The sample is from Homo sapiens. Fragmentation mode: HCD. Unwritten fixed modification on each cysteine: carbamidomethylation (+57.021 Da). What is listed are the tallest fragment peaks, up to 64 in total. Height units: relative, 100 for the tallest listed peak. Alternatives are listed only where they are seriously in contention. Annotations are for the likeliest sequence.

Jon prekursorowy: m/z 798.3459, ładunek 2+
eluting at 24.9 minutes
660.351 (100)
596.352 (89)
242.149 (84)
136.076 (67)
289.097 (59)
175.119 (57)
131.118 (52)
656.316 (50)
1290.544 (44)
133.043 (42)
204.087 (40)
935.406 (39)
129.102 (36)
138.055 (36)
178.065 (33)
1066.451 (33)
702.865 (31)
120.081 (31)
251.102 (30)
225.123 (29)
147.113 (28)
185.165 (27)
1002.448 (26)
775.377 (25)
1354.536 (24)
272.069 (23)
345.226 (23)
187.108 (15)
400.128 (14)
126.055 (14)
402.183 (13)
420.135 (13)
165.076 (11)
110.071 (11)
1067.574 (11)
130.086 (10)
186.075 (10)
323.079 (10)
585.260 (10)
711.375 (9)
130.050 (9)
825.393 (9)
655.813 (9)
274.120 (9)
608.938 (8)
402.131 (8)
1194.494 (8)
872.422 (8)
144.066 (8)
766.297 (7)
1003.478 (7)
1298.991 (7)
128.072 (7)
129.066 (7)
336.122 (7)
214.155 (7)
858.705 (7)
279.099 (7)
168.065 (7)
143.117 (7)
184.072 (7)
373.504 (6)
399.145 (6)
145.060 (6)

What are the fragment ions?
{"y1": 175.12, "y3": 345.23, "y6": 660.35, "y7": 775.38, "y8": 935.41, "y9": 1066.45, "y10": 1194.49, "y11": 1354.54, "b2": 242.15, "b3": 402.18, "y6-CH4SO": 596.35, "y7-CH4SO": 711.38, "y9-CH4SO": 1002.45, "y11-CH4SO": 1290.54, "b2-NH3": 225.12, "a2": 214.16, "int. CQM": 420.14, "C(cam) immonium": 133.04}

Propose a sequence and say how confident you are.
LQCQMCDPAM(+15.99)GLR
Probability: 99%